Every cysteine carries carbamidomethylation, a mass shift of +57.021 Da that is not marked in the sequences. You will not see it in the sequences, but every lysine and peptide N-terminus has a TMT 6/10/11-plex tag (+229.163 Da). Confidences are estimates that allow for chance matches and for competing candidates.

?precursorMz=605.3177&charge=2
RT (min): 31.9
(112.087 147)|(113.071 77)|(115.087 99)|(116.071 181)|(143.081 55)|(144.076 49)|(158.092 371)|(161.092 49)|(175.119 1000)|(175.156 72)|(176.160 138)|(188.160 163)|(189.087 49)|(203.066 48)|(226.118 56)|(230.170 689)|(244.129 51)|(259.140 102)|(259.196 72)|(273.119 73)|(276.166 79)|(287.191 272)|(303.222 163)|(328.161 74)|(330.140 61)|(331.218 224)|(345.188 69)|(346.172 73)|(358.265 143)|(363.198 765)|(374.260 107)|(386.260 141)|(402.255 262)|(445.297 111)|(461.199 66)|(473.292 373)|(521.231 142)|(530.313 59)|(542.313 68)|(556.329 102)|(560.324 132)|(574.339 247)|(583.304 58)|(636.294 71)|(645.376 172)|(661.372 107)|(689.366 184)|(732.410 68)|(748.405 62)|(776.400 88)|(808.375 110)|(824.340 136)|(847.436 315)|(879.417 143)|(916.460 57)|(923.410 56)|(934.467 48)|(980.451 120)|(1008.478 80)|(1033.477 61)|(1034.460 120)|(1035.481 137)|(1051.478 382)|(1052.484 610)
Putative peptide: TAATASDSTR (almost certain)
PTMs: only the fixed ones; Chemical formula: C45[13C]4H85N14[15N]O20; Monoisotopic mass: 1208.6200 Da; Bond coverage: 9 of 9; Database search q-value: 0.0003; Protein: NEDD8-conjugating enzyme UBE2F (UBE2F, Q969M7); Protein positions: 19-28; Species: Homo sapiens; Observed mass: 1208.621 Da
Fragment assignments:
(112.087 147) (immonium R-NH3)|(113.071 77) (unassigned)|(115.087 99) (int. AA-CO)|(116.071 181) (unassigned)|(143.081 55) (int. AA)|(144.076 49) (unassigned)|(158.092 371) (y1-NH3)|(161.092 49) (int. ST-CO)|(175.119 1000) (y1)|(175.156 72) (unassigned)|(176.160 138) (unassigned)|(188.160 163) (unassigned)|(189.087 49) (int. ST)|(203.066 48) (int. SD)|(226.118 56) (int. AAT-H2O)|(230.170 689) (cleaved tag)|(244.129 51) (int. AAT)|(259.140 102) (y2-NH3)|(259.196 72) (unassigned)|(273.119 73) (unassigned)|(276.166 79) (y2)|(287.191 272) (unassigned)|(303.222 163) (a1)|(328.161 74) (unassigned)|(330.140 61) (unassigned)|(331.218 224) (b1)|(345.188 69) (y3-H2O)|(346.172 73) (y3-NH3)|(358.265 143) (unassigned)|(363.198 765) (y3)|(374.260 107) (a2)|(386.260 141) (unassigned)|(402.255 262) (b2)|(445.297 111) (a3)|(461.199 66) (y4-NH3)|(473.292 373) (b3)|(521.231 142) (unassigned)|(530.313 59) (unassigned)|(542.313 68) (unassigned)|(556.329 102) (b4-H2O)|(560.324 132) (unassigned)|(574.339 247) (b4)|(583.304 58) (unassigned)|(636.294 71) (y6)|(645.376 172) (b5)|(661.372 107) (unassigned)|(689.366 184) (unassigned)|(732.410 68) (b6)|(748.405 62) (unassigned)|(776.400 88) (unassigned)|(808.375 110) (y8)|(824.340 136) (unassigned)|(847.436 315) (b7)|(879.417 143) (y9)|(916.460 57) (b8-H2O)|(923.410 56) (unassigned)|(934.467 48) (b8)|(980.451 120) (unassigned)|(1008.478 80) (unassigned)|(1033.477 61) (unassigned)|(1034.460 120) (unassigned)|(1035.481 137) (unassigned)|(1051.478 382) (unassigned)|(1052.484 610) (unassigned)
Looks chimeric with: GVSSESSGDR [z=2] - b2 386.260, y5 521.231, b4 560.324, b5 689.366, b6 776.400, y8 824.340, y9 923.410, b9 1035.481

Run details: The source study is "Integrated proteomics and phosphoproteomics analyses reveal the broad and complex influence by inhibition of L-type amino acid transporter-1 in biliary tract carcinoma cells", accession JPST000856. The material is from Homo sapiens. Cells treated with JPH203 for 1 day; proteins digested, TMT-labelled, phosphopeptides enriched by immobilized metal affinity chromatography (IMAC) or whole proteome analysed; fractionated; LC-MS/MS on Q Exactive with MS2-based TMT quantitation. Experimental condition: strain: KKU-100; material: biliary tract cancer cells; extract: whole proteome. The protease here was trypsin. The data come from Q Exactive.